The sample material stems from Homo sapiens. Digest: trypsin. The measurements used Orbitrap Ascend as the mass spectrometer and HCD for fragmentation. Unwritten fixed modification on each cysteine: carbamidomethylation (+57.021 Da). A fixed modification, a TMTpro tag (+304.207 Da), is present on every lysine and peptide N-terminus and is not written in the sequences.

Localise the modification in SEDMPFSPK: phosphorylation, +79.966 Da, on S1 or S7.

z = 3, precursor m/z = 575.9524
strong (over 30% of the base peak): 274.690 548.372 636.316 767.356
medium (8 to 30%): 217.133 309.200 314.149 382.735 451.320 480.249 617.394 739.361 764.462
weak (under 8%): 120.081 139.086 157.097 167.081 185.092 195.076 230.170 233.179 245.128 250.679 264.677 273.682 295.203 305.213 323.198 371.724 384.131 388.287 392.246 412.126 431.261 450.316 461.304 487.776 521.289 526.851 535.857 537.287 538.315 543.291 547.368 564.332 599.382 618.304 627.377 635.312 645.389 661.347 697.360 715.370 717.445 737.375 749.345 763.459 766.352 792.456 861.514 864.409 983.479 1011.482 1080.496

With the modification at S7, the peptide reads SEDMPFS[+79.9663]PK. Looking at y5^2 at 480.249, b3 at 636.316 and b4 at 767.356, the match is with S7, not with S1.

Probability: 99%
Peak labels: 120.081 is imm(F), 217.133 is int(PF-28), 245.128 is int(PF), 274.690 is y2^2, 305.213 is whole tag, 309.200 is y3-98^2, 382.735 is y4-98^2, 392.246 is b1, 412.126 is int(PFS[+79.9663]), 431.261 is y5-98^2, 451.320 is y1, 480.249 is y5^2, 521.289 is b2, 543.291 is p-98^3, 548.372 is y2, 617.394 is y3-98, 618.304 is b3-18, 636.316 is b3, 697.360 is y3-18, 715.370 is y3, 739.361 is a4, 749.345 is b4-18, 764.462 is y4-98, 767.356 is b4, 861.514 is y5-98, 864.409 is b5, 983.479 is a6, 1011.482 is b6, 1080.496 is b7-98